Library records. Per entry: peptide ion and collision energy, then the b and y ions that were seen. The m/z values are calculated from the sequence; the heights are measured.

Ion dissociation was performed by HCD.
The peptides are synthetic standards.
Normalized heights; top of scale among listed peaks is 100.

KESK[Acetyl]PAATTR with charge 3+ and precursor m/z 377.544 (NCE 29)
* peak 175.119 16 = y1
* peak 258.145 36 = b2
* peak 276.167 10 = y2
* peak 306.671 7 = b5²⁺
* peak 308.674 16 = y6²⁺
* peak 342.190 3 = b6²⁺
* peak 345.177 5 = b3
* peak 377.214 65 = y3
* peak 448.251 96 = y4
* peak 515.282 100 = b4
* peak 519.289 44 = y5
* peak 616.341 28 = y6
* peak 683.372 8 = b6
* peak 754.409 1 = b7

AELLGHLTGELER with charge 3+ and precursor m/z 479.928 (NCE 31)
* peak 175.119 18 = y1
* peak 201.087 100 = b2
* peak 304.162 5 = y2
* peak 314.171 13 = b3
* peak 409.224 4 = y7²⁺
* peak 417.246 15 = y3
* peak 477.754 53 = y8²⁺
* peak 506.265 68 = y9²⁺
* peak 546.288 5 = y4
* peak 562.807 52 = y10²⁺
* peak 567.811 1 = b11²⁺
* peak 603.310 34 = y5
* peak 619.349 67 = y11²⁺
* peak 621.336 2 = b6
* peak 683.870 10 = y12²⁺
* peak 704.357 69 = y6
* peak 817.441 53 = y7
* peak 954.500 4 = y8
* peak 1011.522 16 = y9
* peak 1124.606 2 = y10

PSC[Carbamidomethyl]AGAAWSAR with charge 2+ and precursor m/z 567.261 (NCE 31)
* peak 175.119 10 = y1
* peak 185.092 28 = b2
* peak 333.188 11 = y3
* peak 345.123 18 = b3
* peak 416.160 11 = b4
* peak 475.219 10 = y9²⁺
* peak 518.735 2 = y10²⁺
* peak 519.267 20 = y4
* peak 544.218 2 = b6
* peak 590.305 31 = y5
* peak 615.255 3 = b7
* peak 661.342 22 = y6
* peak 718.363 100 = y7
* peak 789.400 82 = y8
* peak 949.431 82 = y9
* peak 1036.463 92 = y10

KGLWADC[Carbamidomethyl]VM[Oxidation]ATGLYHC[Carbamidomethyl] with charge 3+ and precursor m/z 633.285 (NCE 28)
* peak 179.048 100 = y1
* peak 186.124 2 = b2
* peak 296.631 2 = y4²⁺
* peak 299.208 21 = b3
* peak 316.107 59 = y2
* peak 336.179 3 = b6²⁺
* peak 375.666 8 = y6²⁺
* peak 416.195 17 = b7²⁺
* peak 465.729 13 = b8²⁺
* peak 479.171 38 = y3
* peak 484.702 13 = y8²⁺
* peak 485.287 17 = b4
* peak 534.236 4 = y9²⁺
* peak 539.246 34 = b9²⁺
* peak 556.324 19 = b5
* peak 574.765 6 = b10²⁺
* peak 592.255 13 = y4
* peak 614.251 3 = y10²⁺
* peak 625.289 14 = b11²⁺
* peak 649.276 93 = y5
* peak 671.351 31 = b6
* peak 750.324 65 = y6
* peak 821.361 79 = y7
* peak 831.382 83 = b7
* peak 930.450 79 = b8
* peak 968.396 41 = y8
* peak 1077.486 11 = b9
* peak 1148.523 6 = b10

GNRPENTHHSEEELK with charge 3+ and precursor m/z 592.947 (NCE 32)
* peak 147.113 37 = y1
* peak 172.072 2 = b2
* peak 260.197 42 = y2
* peak 328.173 9 = b3
* peak 389.239 4 = y3
* peak 436.211 32 = y7²⁺
* peak 453.712 10 = b8²⁺
* peak 504.741 7 = y8²⁺
* peak 518.282 3 = y4
* peak 522.242 20 = b9²⁺
* peak 554.268 7 = b5
* peak 555.265 3 = y9²⁺
* peak 565.758 14 = b10²⁺
* peak 630.279 16 = b11²⁺
* peak 647.325 6 = y5
* peak 668.311 8 = b6
* peak 694.801 37 = b12²⁺
* peak 725.334 15 = y12²⁺
* peak 734.357 29 = y6
* peak 759.322 100 = b13²⁺
* peak 769.359 16 = b7
* peak 815.864 20 = b14²⁺
* peak 871.416 27 = y7
* peak 906.418 46 = b8
* peak 1008.474 2 = y8
* peak 1043.477 3 = b9

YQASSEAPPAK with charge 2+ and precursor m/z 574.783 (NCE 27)
* peak 147.113 2 = y1
* peak 292.129 89 = b2
* peak 315.203 4 = y3
* peak 363.166 19 = b3
* peak 412.255 41 = y4
* peak 450.198 3 = b4
* peak 483.293 12 = y5
* peak 493.251 7 = y10²⁺
* peak 612.335 4 = y6
* peak 699.367 11 = y7
* peak 737.310 3 = b7
* peak 786.399 29 = y8
* peak 857.436 100 = y9
* peak 985.495 3 = y10

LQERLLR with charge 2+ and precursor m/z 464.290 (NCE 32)
* peak 175.119 100 = y1
* peak 242.150 30 = b2
* peak 279.198 47 = y4²⁺
* peak 288.203 12 = y2
* peak 320.692 2 = b5²⁺
* peak 343.719 8 = y5²⁺
* peak 371.193 4 = b3
* peak 377.235 1 = b6²⁺
* peak 401.287 20 = y3
* peak 407.748 19 = y6²⁺
* peak 527.294 17 = b4
* peak 557.388 3 = y4
* peak 640.378 21 = b5
* peak 686.431 6 = y5
* peak 753.462 41 = b6
* peak 814.489 1 = y6

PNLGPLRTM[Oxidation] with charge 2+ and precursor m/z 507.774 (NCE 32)
* peak 166.053 37 = y1
* peak 212.103 100 = b2
* peak 267.101 7 = y2
* peak 317.173 7 = y5²⁺
* peak 325.187 20 = b3
* peak 345.684 3 = y6²⁺
* peak 382.208 4 = b4
* peak 423.202 8 = y3
* peak 425.251 5 = b8²⁺
* peak 459.247 1 = y8²⁺
* peak 536.286 5 = y4
* peak 633.339 58 = y5
* peak 690.360 94 = y6
* peak 748.446 3 = b7
* peak 803.444 58 = y7
* peak 849.494 11 = b8
* peak 917.487 40 = y8

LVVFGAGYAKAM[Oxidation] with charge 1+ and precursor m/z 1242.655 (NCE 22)
* peak 365.185 18 = y3
* peak 436.222 21 = y4
* peak 599.286 9 = y5
* peak 644.377 10 = b7
* peak 656.307 28 = y6
* peak 727.344 9 = y7
* peak 784.366 23 = y8
* peak 807.440 30 = b8
* peak 878.477 50 = b9
* peak 931.434 19 = y9
* peak 1006.572 44 = b10
* peak 1030.503 11 = y10
* peak 1077.609 100 = b11

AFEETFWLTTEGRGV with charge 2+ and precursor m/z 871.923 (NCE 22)
* peak 175.108 1 = y2
* peak 219.113 21 = b2
* peak 331.209 8 = y3
* peak 348.155 17 = b3
* peak 388.230 43 = y4
* peak 477.198 20 = b4
* peak 517.273 24 = y5
* peak 578.246 25 = b5
* peak 618.321 49 = y6
* peak 698.349 2 = y12²⁺
* peak 719.368 100 = y7
* peak 725.314 32 = b6
* peak 762.870 14 = y13²⁺
* peak 784.873 27 = b13²⁺
* peak 813.383 9 = b14²⁺
* peak 832.452 80 = y8
* peak 836.404 3 = y14²⁺
* peak 911.393 30 = b7
* peak 1018.532 89 = y9
* peak 1024.477 31 = b8
* peak 1125.525 13 = b9
* peak 1165.600 40 = y10
* peak 1266.648 23 = y11
* peak 1355.615 2 = b11
* peak 1395.690 13 = y12
* peak 1412.637 2 = b12
* peak 1524.733 6 = y13

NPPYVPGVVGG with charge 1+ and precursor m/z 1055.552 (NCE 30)
* peak 212.103 11 = b2
* peak 232.129 3 = y3
* peak 309.156 10 = b3
* peak 472.219 25 = b4
* peak 485.272 100 = y6
* peak 571.287 52 = b5
* peak 584.340 10 = y7
* peak 668.340 2 = b6
* peak 725.362 3 = b7
* peak 824.430 11 = b8
* peak 844.456 3 = y9
* peak 923.499 7 = b9
* peak 941.509 35 = y10

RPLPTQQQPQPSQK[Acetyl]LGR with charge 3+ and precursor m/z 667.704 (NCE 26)
* peak 232.140 3 = y2
* peak 254.161 8 = b2
* peak 345.224 1 = y3
* peak 347.206 2 = b6²⁺
* peak 367.245 17 = b3
* peak 411.235 14 = b7²⁺
* peak 414.240 21 = y7²⁺
* peak 475.264 40 = b8²⁺
* peak 515.330 2 = y4
* peak 523.791 9 = b9²⁺
* peak 526.796 47 = y9²⁺
* peak 565.346 5 = b5
* peak 587.820 20 = b10²⁺
* peak 643.389 1 = y5
* peak 693.404 16 = b6
* peak 730.421 2 = y6
* peak 821.463 19 = b7
* peak 827.473 100 = y7
* peak 828.944 2 = b14²⁺
* peak 874.476 1 = y15²⁺
* peak 949.521 57 = b8
* peak 955.532 4 = y8
* peak 1052.585 66 = y9
* peak 1174.633 9 = b10
* peak 1180.643 2 = y10

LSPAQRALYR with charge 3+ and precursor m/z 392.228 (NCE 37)
* peak 175.119 71 = y1
* peak 201.123 16 = b2
* peak 338.182 13 = y2
* peak 339.706 5 = y5²⁺
* peak 403.735 19 = y6²⁺
* peak 439.254 100 = y7²⁺
* peak 451.266 9 = y3
* peak 487.780 81 = y8²⁺
* peak 522.303 30 = y4
* peak 531.296 25 = y9²⁺
* peak 724.410 2 = b7